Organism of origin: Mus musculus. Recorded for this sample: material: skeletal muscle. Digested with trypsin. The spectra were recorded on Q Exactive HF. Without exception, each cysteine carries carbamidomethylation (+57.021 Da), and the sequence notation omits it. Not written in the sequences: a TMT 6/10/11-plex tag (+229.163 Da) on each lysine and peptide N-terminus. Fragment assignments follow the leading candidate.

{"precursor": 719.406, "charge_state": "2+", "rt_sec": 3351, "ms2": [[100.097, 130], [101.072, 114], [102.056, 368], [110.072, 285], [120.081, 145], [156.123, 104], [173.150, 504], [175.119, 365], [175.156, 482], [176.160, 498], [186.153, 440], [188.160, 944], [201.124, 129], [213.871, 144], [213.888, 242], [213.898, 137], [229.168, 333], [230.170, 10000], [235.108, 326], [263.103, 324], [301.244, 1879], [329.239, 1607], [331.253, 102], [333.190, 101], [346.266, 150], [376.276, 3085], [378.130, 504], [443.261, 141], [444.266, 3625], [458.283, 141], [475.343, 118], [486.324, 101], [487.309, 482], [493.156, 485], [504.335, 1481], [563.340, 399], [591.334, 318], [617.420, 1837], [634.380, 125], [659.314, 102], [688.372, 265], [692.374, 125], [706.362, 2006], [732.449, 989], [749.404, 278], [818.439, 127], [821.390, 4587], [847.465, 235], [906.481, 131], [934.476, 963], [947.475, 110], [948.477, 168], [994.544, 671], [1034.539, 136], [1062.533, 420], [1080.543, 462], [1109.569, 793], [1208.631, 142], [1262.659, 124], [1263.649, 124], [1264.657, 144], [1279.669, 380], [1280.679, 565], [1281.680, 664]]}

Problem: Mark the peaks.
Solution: {"y1 +K": 376.28, "y2 +Q": 504.34, "y3 +I": 617.42, "y4 +D": 732.45, "y5 +D": 847.47, "y6 +F": 994.54, "y7 +D": 1109.57, "b1 +V": 329.24, "b2 +D": 444.27, "b3 +F": 591.33, "b4 +D": 706.36, "b5 +D": 821.39, "b6 +I": 934.48, "b7 +Q": 1062.53, "y2-H2O": 486.32, "y2-NH3": 487.31, "a1": 301.24, "a3": 563.34, "a6": 906.48, "a7": 1034.54, "internal-DF-CO": 235.11, "internal-DF": 263.10, "internal-DFD": 378.13, "internal-DFDD": 493.16, "Q immonium": 101.07, "F immonium": 120.08, "tag ion": 230.17}

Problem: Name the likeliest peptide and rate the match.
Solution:
#1 VDFDDIQK (secure, 99%)